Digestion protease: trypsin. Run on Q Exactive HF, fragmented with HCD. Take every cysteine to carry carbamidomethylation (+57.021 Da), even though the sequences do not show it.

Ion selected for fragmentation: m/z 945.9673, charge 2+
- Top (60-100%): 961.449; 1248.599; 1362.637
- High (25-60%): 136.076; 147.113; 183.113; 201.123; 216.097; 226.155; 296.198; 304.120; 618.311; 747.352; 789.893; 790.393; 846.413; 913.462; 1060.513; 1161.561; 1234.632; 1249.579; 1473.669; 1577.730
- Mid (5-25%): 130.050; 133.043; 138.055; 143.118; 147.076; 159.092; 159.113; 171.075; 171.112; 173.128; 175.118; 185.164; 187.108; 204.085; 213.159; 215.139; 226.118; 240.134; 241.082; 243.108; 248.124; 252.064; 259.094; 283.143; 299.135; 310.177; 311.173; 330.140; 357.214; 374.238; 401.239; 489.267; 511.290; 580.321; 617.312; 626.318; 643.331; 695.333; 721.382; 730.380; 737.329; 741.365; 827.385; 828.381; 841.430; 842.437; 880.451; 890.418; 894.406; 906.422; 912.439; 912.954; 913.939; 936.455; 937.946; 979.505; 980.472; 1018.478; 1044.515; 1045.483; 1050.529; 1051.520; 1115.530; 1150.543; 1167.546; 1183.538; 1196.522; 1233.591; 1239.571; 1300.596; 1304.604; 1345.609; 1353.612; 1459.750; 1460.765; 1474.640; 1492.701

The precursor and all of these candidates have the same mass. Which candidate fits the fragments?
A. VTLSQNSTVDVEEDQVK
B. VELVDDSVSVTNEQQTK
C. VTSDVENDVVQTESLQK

A. Totals of matched b and y ions: 15 for A, 2 for B and 3 for C.

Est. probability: 0.99
Fragment ions: 961.45 [y8] | 1362.64 [y12] | 1248.60 [y11] | 1060.51 [y9] | 846.41 [y7] | 1161.56 [y10] | 747.35 [y6] | 201.12 [b2] | 1577.73 [y14] | 296.20 [b3-H2O] | 183.11 [b2-H2O] | 913.46 [b9-NH3] | 618.31 [y5] | 1473.67 [y13-NH3] | 147.11 [y1] | 216.10 [internal SQ] | 1345.61 [y12-NH3] | 173.13 [a2] | 489.27 [y4] | 730.38 [b7] | 241.08 [internal EE-H2O] | 259.09 [internal EE] | 330.14 [internal SQN] | 737.33 [y13-NH3^2+] | 374.24 [y3] | 215.14 [internal TL] | 626.32 [b6-NH3] | 243.11 [internal QN] | 357.21 [y3-NH3] | 511.29 [b5-H2O] | 401.24 [b4]